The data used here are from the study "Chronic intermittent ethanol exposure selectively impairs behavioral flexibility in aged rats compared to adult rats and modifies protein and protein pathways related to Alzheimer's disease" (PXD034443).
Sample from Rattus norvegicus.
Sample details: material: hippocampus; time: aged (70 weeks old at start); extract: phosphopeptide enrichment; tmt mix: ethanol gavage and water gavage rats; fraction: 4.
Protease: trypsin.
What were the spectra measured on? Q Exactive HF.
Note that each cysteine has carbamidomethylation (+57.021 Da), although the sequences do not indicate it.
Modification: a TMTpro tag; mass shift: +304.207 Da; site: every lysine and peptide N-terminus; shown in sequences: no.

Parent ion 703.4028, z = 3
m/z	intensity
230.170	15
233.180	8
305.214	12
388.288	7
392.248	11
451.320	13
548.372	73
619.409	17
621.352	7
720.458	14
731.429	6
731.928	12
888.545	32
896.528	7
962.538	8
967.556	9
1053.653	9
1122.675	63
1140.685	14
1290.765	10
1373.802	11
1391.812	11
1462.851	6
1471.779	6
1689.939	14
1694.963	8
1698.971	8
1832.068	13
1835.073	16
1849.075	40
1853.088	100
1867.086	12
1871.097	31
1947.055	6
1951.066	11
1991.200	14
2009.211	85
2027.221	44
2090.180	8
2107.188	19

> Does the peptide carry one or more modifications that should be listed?
Yes. The peptide carries the following: phosphorylation on S5.

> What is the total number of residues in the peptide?
The peptide has 11 residues.

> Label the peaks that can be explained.
451.320 = y1 +K | 548.372 = y2 +P | 619.409 = y3 +A | 720.458 = y4 +T | 888.545 = y6 +PA | 392.248 = b1 +S | 621.352 = b3 +TQ | 1053.653 = b4 +K | 1122.675 = b5-H3PO4 | 1290.765 = b7-H3PO4 | 1391.812 = b8-H3PO4 | 1471.779 = b8-H2O | 1462.851 = b9-H3PO4 | 731.928 = b9-H3PO4++ | 305.214 = whole tag

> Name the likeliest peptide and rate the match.
STQKS[Phospho]PATAPK - very high, 99%

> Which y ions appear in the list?
y1, y2, y3, y4 and y6.